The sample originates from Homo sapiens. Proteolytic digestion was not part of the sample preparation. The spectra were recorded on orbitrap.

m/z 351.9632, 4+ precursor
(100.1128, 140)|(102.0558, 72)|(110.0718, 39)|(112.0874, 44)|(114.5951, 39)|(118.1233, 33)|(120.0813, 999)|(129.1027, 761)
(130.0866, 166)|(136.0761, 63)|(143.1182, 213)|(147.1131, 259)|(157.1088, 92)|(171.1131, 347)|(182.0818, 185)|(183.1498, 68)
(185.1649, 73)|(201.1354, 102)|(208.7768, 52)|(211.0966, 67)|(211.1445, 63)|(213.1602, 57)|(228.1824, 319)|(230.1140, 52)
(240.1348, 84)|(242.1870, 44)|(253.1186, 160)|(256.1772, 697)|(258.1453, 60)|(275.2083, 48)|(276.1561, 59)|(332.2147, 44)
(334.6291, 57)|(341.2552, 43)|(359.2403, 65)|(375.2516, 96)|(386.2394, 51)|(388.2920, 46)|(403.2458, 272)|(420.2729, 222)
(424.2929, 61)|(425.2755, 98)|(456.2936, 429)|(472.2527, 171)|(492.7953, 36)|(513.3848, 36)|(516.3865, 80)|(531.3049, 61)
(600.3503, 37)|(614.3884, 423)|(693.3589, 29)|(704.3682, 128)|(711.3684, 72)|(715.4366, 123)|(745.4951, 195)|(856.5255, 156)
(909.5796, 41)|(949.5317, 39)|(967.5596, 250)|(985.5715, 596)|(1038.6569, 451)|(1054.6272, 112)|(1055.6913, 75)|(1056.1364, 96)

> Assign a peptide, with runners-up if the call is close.
RVFQETQKLKK
Estimated probability: 99%

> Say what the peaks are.
102.0558 (immonium E), 112.0874 (immonium R-NH3), 120.0813 (immonium F), 129.1027 (y1-H2O), 130.0866 (y1-NH3), 147.1131 (y1), 228.1824 (a2), 256.1772 (b2), 275.2083 (y2), 375.2516 (a3), 388.2920 (y3), 403.2458 (b3), 492.7953 (y8-H2O^2+), 516.3865 (y4), 531.3049 (b4), 745.4951 (y6), 856.5255 (y7-H2O), 985.5715 (y8-NH3)

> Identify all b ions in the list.
b2, b3 and b4.

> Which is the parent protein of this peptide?
Small ribosomal subunit protein uS15m (MRPS15, P82914), residues 212 to 222.

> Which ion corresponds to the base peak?
Ion immonium F is the peak at m/z 120.0813: the immonium ion of phenylalanine.

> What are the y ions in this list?
y1, y2, y3, y4 and y6.